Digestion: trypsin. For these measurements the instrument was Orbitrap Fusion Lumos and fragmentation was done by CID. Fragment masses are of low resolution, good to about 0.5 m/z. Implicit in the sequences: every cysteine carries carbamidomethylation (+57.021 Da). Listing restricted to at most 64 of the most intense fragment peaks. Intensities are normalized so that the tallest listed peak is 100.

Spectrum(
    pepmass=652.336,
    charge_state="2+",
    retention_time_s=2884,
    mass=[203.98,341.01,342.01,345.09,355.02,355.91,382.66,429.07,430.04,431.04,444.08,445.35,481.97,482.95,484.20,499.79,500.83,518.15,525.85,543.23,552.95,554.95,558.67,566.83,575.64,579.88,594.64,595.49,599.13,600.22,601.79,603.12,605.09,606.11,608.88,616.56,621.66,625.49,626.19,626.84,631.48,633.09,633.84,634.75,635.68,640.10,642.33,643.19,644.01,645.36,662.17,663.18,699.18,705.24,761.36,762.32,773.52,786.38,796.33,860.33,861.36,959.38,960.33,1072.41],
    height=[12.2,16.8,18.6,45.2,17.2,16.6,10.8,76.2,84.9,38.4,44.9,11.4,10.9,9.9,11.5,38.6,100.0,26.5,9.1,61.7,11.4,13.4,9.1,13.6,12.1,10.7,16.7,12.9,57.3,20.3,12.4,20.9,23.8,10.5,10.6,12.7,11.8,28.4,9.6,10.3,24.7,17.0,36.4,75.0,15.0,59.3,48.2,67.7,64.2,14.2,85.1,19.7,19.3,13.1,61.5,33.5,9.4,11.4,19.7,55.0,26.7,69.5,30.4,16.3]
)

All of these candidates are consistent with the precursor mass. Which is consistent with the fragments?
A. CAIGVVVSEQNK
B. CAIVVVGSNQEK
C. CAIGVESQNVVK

B, sequence CAIVVVGSNQEK. Matches (b and y ions) = 9 for A, 14 for B and 4 for C.

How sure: firm
Annotation:
* 662.17 = y6
* 959.38 = y9
* 643.19 = precursor-18(2+)
* 543.23 = b5
* 761.36 = y7
* 860.33 = y8
* 642.33 = b6
* 345.09 = b3
* 444.08 = b4
* 762.32 = y7 isotope
* 960.33 = y9 isotope
* 861.36 = y8 isotope
* 518.15 = y4
* 605.09 = y5
* 663.18 = y6 isotope
* 699.18 = b7
* 1072.41 = y10
* 203.98 = a2
* 786.38 = b8
* 606.11 = y5 isotope